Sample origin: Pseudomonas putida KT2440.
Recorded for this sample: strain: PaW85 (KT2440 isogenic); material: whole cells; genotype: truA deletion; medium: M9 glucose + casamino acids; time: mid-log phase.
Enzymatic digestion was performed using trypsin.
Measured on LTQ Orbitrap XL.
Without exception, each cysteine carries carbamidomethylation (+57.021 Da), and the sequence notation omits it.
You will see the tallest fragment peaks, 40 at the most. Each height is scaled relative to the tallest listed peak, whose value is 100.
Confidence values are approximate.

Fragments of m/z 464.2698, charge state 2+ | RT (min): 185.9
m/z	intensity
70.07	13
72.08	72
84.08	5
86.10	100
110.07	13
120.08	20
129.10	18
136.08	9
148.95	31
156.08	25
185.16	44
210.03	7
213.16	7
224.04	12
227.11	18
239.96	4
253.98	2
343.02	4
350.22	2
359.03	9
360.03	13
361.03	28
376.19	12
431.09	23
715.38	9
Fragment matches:
156.08 y1
227.11 y2
715.38 y6
213.16 b2
185.16 a2
376.19 int LDF
72.08 imm V
86.10 imm L/I
110.07 imm H
120.08 imm F
Assignment: VLDFLLAH
Probability: 0.90
Mods: none
Formula: C45H70N10O11
Calculated mass: 926.5226 Da
Mass error: +2.7 ppm
Order taken from the database: V1-L2, D3-L6